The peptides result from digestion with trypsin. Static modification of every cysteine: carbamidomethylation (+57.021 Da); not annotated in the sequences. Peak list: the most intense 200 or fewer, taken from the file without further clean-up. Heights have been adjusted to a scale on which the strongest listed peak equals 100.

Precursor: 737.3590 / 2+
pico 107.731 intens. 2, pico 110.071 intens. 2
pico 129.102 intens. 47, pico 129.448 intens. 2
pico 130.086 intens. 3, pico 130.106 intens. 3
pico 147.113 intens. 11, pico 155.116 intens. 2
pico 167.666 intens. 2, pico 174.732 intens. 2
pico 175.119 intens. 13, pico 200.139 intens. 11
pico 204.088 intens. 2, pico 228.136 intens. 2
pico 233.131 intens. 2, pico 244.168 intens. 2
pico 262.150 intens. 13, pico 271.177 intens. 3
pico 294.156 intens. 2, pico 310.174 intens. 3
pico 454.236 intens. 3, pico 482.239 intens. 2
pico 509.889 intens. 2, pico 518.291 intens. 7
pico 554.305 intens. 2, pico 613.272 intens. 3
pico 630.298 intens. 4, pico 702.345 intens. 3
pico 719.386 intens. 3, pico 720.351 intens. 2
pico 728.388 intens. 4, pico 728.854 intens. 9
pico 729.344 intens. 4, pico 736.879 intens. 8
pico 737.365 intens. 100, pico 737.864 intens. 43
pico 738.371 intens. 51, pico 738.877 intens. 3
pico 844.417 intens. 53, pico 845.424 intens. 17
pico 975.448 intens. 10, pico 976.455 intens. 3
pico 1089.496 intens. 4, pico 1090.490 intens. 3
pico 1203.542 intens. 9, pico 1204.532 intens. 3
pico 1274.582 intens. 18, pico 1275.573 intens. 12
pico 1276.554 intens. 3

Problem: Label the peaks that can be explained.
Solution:
* 175.119 = y1
* 518.291 = y4
* 844.417 = y7
* 975.448 = y8
* 1089.496 = y9
* 1203.542 = y10
* 1274.582 = y11
* 200.139 = b2
* 271.177 = b3
* 630.298 = b6
* 729.344 = y6-H2O
* 482.239 = b5-NH3
* 613.272 = b6-NH3
* 728.854 = parent-NH3++
* 845.424 = y7 isotope
* 976.455 = y8 isotope
* 1090.490 = y9 isotope

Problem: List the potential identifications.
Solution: AKANNMPNDTIER, very high, 99%

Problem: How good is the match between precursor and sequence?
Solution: The m/z calculates to 737.3594, so the error is -0.5 ppm.

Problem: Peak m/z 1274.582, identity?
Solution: The ion observed at m/z 1274.582 is y11. It represents the last 11 residues (ANNMPNDTIER), charge 1+.

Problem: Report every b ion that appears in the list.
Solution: b2, b3 and b6.